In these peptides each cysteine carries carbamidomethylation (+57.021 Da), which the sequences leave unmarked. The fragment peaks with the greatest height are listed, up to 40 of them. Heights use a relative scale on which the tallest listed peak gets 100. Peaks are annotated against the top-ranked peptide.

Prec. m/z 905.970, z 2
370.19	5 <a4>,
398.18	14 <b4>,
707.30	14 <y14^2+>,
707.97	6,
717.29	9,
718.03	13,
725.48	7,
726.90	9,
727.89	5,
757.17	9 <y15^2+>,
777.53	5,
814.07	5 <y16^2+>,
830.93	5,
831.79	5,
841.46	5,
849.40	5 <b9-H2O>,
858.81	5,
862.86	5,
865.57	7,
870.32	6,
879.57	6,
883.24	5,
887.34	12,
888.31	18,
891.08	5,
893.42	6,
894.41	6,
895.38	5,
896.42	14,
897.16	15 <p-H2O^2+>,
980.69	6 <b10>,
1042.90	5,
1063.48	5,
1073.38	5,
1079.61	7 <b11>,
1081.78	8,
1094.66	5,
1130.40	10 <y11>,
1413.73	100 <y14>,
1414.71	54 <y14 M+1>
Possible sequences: {"SPNVPGEGEIVLFGGNPK": "90%"}
Modified residues: none
Monoisotopic mass: 1809.9261 Da
Bond coverage: 6 of 17
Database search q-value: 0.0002
Species: Ceratopteris richardii

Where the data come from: The sample was prepared from Ceratopteris richardii. Experimental condition: run type: fraction series; material: frond extract; extract: native extract, size exclusion chromatography. Digestion: trypsin. Measured on Orbitrap Fusion. Fragment m/z values are accurate only to about 0.5.